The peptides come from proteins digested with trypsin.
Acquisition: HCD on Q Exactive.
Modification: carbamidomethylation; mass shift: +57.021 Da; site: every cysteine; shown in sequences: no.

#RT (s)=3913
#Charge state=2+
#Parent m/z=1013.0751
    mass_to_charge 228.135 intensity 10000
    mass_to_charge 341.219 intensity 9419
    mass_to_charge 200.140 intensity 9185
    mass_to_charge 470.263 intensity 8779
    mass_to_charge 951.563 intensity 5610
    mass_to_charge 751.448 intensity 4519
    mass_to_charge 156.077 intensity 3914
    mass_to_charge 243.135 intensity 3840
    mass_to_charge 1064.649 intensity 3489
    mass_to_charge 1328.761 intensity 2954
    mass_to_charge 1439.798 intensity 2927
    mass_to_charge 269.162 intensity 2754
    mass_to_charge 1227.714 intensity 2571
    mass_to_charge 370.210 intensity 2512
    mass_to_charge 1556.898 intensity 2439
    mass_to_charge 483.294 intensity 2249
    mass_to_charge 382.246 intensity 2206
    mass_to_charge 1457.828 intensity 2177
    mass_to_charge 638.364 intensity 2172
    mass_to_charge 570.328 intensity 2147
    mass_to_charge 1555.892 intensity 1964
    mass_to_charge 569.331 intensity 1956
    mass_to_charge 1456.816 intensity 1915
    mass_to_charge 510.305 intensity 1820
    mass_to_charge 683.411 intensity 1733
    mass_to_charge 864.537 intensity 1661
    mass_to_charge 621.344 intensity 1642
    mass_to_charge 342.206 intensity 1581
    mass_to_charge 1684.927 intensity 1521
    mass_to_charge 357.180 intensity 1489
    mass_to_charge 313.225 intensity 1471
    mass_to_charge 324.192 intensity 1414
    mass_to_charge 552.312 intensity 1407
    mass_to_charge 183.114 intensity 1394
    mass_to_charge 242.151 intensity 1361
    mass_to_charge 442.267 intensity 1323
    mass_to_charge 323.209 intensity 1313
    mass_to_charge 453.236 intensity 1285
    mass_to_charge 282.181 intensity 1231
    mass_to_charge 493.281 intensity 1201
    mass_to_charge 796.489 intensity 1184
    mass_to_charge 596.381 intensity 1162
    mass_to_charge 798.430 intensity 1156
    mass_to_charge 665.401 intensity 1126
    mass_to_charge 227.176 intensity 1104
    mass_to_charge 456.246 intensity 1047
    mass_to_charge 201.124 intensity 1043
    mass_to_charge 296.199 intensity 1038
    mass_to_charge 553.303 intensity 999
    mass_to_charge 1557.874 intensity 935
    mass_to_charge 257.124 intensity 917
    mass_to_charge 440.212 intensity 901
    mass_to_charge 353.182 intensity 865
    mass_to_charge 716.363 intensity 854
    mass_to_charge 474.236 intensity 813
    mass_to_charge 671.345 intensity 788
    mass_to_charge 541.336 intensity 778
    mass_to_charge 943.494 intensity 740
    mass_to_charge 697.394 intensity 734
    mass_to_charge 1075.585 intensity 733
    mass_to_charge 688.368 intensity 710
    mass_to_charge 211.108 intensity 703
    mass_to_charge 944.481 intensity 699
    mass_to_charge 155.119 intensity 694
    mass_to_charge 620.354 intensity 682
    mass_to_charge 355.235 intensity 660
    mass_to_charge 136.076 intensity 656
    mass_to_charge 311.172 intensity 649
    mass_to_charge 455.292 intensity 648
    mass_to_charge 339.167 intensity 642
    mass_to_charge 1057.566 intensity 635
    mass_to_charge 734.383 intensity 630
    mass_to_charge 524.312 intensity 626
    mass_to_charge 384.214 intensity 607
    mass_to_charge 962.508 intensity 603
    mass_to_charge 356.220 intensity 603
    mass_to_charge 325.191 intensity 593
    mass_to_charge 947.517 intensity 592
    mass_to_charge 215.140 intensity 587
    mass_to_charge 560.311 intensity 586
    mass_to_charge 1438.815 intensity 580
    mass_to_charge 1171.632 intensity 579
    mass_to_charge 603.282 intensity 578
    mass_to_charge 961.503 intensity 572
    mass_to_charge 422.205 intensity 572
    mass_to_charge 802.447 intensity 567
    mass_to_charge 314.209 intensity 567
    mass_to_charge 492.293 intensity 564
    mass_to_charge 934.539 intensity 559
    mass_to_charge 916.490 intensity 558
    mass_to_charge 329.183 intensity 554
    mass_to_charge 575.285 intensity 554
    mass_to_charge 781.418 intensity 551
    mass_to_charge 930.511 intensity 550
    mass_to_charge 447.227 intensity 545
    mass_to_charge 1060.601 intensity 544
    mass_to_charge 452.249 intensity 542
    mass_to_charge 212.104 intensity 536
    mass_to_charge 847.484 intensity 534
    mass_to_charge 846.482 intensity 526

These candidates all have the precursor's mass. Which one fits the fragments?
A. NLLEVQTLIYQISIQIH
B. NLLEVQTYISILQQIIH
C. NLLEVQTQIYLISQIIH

B

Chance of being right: 99%
Interpreted peaks: imm(Y) 136.076 | y1 156.077 | int IS-H2O 183.114 | a2 200.140 | int IS 201.124 | b2-NH3 211.108 | int LE-CO 215.140 | int LL 227.176 | b2 228.135 | int LQ 242.151 | int LE 243.135 | int QQ 257.124 | y2 269.162 | int ISI-H2O 296.199 | int VQT-H2O 311.172 | a3 313.225 | int ISI 314.209 | b3-H2O 323.209 | b3-NH3 324.192 | int VQT 329.183 | int EVQ-H2O 339.167 | b3 341.219 | int LEV 342.206 | int ILQ 355.235 | int LLE 356.220 | int EVQ 357.180 | int LQQ 370.210 | y3 382.246 | a4 442.267 | b4-H2O 452.249 | b4-NH3 453.236 | b4 470.263 | int ILQQ 483.294 | y4-H2O 492.293 | y4-NH3 493.281 | y4 510.305 | y9-NH3^2+ 524.312 | a5 541.336 | b5 569.331 | y5-NH3 621.344 | y5 638.364 | b6 697.394 | y6 751.448 | b7-NH3 781.418 | b7 798.430 | y7 864.537 | y8-NH3 934.539 | b8-H2O 943.494 | b8-NH3 944.481 | y8 951.563 | b8 961.503 | b8 isotope 962.508 | b9-NH3 1057.566 | y9 1064.649 | y10 1227.714 | y11 1328.761 | y12-H2O 1438.815 | y12-NH3 1439.798 | y12 1456.816 | y12 isotope 1457.828 | y13 1555.892 | y13 isotope 1556.898 | y14 1684.927